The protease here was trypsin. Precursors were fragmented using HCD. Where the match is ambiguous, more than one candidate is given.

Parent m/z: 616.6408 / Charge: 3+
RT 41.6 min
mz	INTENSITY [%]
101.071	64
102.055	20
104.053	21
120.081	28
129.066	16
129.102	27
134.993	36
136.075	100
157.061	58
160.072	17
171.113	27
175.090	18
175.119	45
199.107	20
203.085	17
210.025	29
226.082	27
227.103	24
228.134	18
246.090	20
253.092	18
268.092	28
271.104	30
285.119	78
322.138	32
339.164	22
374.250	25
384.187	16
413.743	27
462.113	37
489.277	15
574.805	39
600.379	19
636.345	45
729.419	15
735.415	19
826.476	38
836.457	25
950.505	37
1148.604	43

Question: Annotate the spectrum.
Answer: 285.119 = b2, 101.071 = immonium Q, 157.061 = b1, 636.345 = y5, 175.119 = y1, 1148.604 = y10, 574.805 = y10^2, 950.505 = y8, 120.081 = immonium F, 268.092 = b2-NH3, 171.113 = int. VA, 836.457 = y7, 374.250 = y3, 104.053 = immonium M, 199.107 = int. PT, 246.090 = int. MN, 735.415 = y6, 175.090 = int. AM-CO, 228.134 = int. QV, 203.085 = int. AM, 384.187 = b3, 129.066 = a1, 489.277 = y4

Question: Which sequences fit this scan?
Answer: [Acetyl]-NQVAMNPTNTVFDAKR
Confidence: 99%

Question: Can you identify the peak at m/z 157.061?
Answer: The peak at m/z 157.061 is assigned to b1, which represents the first residue (N), charge 1+.

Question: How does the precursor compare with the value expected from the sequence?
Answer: m/z (calc) = 616.6405; error = +0.5 ppm.